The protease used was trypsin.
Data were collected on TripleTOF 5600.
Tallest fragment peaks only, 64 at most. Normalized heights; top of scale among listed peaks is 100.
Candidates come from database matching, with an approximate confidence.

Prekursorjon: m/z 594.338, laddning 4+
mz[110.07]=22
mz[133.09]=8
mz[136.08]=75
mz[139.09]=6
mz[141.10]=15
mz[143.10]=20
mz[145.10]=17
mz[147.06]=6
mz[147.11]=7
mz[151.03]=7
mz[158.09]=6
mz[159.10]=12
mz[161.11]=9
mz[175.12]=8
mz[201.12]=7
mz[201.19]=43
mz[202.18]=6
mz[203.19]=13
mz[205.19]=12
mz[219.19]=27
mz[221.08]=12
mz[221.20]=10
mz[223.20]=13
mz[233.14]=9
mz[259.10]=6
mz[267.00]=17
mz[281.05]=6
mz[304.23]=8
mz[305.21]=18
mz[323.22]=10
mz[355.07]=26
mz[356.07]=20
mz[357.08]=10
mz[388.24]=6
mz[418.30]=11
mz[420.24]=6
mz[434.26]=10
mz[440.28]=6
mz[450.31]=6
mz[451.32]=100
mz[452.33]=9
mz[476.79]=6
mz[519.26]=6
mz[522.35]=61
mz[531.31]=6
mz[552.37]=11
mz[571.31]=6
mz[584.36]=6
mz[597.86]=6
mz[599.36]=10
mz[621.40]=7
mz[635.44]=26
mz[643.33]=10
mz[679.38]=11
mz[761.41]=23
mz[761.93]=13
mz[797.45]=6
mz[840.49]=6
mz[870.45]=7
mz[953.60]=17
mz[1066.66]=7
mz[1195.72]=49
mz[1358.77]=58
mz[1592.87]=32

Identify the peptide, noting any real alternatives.
1) [iTRAQ8plex]-K[iTRAQ8plex]SEIEYYAM[Oxidation]LAK[iTRAQ8plex] (99%)

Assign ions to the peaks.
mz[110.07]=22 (?)
mz[133.09]=8 (?)
mz[136.08]=75 (imm(Y))
mz[139.09]=6 (?)
mz[141.10]=15 (?)
mz[143.10]=20 (?)
mz[145.10]=17 (?)
mz[147.06]=6 (?)
mz[147.11]=7 (?)
mz[151.03]=7 (?)
mz[158.09]=6 (?)
mz[159.10]=12 (?)
mz[161.11]=9 (?)
mz[175.12]=8 (?)
mz[201.12]=7 (?)
mz[201.19]=43 (?)
mz[202.18]=6 (?)
mz[203.19]=13 (?)
mz[205.19]=12 (?)
mz[219.19]=27 (?)
mz[221.08]=12 (?)
mz[221.20]=10 (?)
mz[223.20]=13 (?)
mz[233.14]=9 (?)
mz[259.10]=6 (?)
mz[267.00]=17 (?)
mz[281.05]=6 (?)
mz[304.23]=8 (?)
mz[305.21]=18 (cleaved tag)
mz[323.22]=10 (?)
mz[355.07]=26 (?)
mz[356.07]=20 (?)
mz[357.08]=10 (?)
mz[388.24]=6 (?)
mz[418.30]=11 (?)
mz[420.24]=6 (?)
mz[434.26]=10 (?)
mz[440.28]=6 (?)
mz[450.31]=6 (?)
mz[451.32]=100 (y1)
mz[452.33]=9 (?)
mz[476.79]=6 (?)
mz[519.26]=6 (?)
mz[522.35]=61 (y2)
mz[531.31]=6 (?)
mz[552.37]=11 (?)
mz[571.31]=6 (?)
mz[584.36]=6 (?)
mz[597.86]=6 (?)
mz[599.36]=10 (?)
mz[621.40]=7 (?)
mz[635.44]=26 (y3)
mz[643.33]=10 (?)
mz[679.38]=11 (?)
mz[761.41]=23 (b7++)
mz[761.93]=13 (?)
mz[797.45]=6 (?)
mz[840.49]=6 (?)
mz[870.45]=7 (b9++)
mz[953.60]=17 (b3)
mz[1066.66]=7 (b4)
mz[1195.72]=49 (b5)
mz[1358.77]=58 (b6)
mz[1592.87]=32 (b8)

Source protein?
Large ribosomal subunit protein eL30 (RPL30, P62888), residues 57 to 68.

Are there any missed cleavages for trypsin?
Yes; the enzyme missed 1, after K1.

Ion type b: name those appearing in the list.
b3, b4, b5, b6, b7, b8 and b9.

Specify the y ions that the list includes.
y1, y2 and y3.